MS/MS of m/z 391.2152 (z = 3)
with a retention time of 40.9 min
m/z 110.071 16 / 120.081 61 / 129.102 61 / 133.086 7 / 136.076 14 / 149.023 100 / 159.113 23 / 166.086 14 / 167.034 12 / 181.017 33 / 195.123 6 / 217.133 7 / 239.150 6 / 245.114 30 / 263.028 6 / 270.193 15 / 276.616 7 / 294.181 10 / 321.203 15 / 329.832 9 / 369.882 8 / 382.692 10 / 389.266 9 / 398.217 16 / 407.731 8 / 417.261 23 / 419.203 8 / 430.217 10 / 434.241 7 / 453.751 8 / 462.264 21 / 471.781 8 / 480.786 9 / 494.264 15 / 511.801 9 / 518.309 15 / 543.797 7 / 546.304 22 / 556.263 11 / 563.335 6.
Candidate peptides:
- RLFEKGM[+15.9949]KF, 99%
Calculated mass: 1170.6220 Da; Precursor mass error: +1.6 ppm; Bond coverage: 5 of 8; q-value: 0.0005; Taxon: Homo sapiens; Observed mass: 1170.624 Da; Order not fixed by the main ion series: R1-L2, K5-M7
Labelled peaks:
- 166.086: y(1)
- 294.181: y(2)
- 270.193: b(2)
- 417.261: b(3)
- 546.304: b(4)
- 434.241: y(4)-64
- 389.266: a(3)
- 518.309: a(4)
- 369.882: precursor-64^3
- 120.081: F immonium

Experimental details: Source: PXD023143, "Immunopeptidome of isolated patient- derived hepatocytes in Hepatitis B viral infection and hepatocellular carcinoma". Origin (species): Homo sapiens. Recorded for this sample: extract: HLA-I bound peptides (immunoprecipitation). Proteolytic digestion was not part of the sample preparation. Fragment spectra were generated by HCD and measured on Orbitrap Fusion Lumos.